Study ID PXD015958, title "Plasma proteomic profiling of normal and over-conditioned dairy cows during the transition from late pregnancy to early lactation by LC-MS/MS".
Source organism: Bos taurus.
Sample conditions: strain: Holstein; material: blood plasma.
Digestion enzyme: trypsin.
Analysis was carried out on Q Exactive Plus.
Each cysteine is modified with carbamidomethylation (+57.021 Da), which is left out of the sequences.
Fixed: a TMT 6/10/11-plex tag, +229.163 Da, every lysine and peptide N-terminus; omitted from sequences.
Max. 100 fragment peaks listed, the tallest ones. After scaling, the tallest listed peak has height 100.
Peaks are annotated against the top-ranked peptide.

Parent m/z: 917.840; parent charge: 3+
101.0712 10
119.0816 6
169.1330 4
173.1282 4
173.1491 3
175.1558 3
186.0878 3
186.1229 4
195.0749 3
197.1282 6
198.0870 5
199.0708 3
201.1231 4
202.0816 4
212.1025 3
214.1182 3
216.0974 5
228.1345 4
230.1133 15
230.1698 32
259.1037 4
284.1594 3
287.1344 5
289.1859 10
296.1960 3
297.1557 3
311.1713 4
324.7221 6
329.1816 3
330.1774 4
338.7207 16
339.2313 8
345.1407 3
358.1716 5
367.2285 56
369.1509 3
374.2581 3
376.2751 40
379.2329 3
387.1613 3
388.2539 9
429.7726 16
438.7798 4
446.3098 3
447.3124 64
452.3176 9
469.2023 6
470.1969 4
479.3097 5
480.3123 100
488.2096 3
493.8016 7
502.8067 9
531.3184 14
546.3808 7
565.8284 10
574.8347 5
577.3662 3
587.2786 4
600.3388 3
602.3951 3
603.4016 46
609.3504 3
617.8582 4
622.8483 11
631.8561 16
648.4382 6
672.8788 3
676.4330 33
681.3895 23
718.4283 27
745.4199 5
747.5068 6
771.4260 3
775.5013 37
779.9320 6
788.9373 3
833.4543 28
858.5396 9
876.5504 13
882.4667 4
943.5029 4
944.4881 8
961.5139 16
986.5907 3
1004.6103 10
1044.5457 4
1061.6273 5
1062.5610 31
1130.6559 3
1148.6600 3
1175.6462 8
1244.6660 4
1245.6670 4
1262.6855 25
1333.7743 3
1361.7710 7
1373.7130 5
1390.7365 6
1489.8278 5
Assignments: 376.28 (y1 +K), 447.31 (y2 +A), 546.38 (y3 +V), 603.40 (y4 +G), 718.43 (y5 +D), 833.45 (y6 +D), 961.51 (y7 +Q), 1062.56 (y8 +T), 1175.65 (y9 +L), 1390.74 (y11 +QS), 367.23 (b1 +H), 480.31 (b2 +I), 577.37 (b3 +P), 289.19 (b3²⁺), 676.43 (b4 +V), 338.72 (b4²⁺), 775.50 (b5 +V), 388.25 (b5²⁺), 876.55 (b6 +T), 438.78 (b6²⁺), 1004.61 (b7 +Q), 502.81 (b7²⁺), 1061.63 (b8 +G), 531.32 (b8²⁺), 1148.66 (b9 +S), 574.83 (b9²⁺), 631.86 (b10²⁺ +N), 1361.77 (b11 +V), 681.39 (b11²⁺), 1489.83 (b12 +Q), 745.42 (b12²⁺), 788.94 (b13²⁺ +S), 943.50 (y7-H2O), 944.49 (y7-NH3), 1044.55 (y8-H2O), 1244.67 (y10-H2O), 1373.71 (y11-NH3), 858.54 (b6-H2O), 429.77 (b6-H2O²⁺), 986.59 (b7-H2O), 493.80 (b7-H2O²⁺), 1130.66 (b9-H2O), 565.83 (b9-H2O²⁺), 1245.67 (b10-NH3), 622.85 (b10-H2O²⁺), 672.88 (b11-NH3²⁺), 779.93 (b13-H2O²⁺), 339.23 (a1), 452.32 (a2), 648.44 (a4), 747.51 (a5), 1333.77 (a11), 169.13 (int. PV-CO), 173.13 (int. VT-CO), 186.09 (int. QG), 186.12 (int. NV-CO), 197.13 (int. PV), 198.09 (int. QS-H2O), 201.12 (int. VT), 202.08 (int. SN), 212.10 (int. TQ-H2O), 214.12 (int. NV), 216.10 (int. QS), 228.13 (int. VQ), 230.11 (int. TQ), 259.10 (int. GSN), 287.13 (int. TQG), 296.20 (int. PVV), 311.17 (int. VTQ-H2O), 329.18 (int. VTQ), 345.14 (int. TQD), 358.17 (int. GSNV), 387.16 (int. QGSN), 101.07 (immonium Q), 230.17 (cleaved tag)
Possible peptides:
- HIPVVTQGSNVQSLTQDDGVAK | confident
Molecular formula: C113[13C]8H201N31[15N]2O39
Calculated monoisotopic mass: 2750.4969 Da
Matched intensity: 89%
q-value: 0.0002
Species: Bos taurus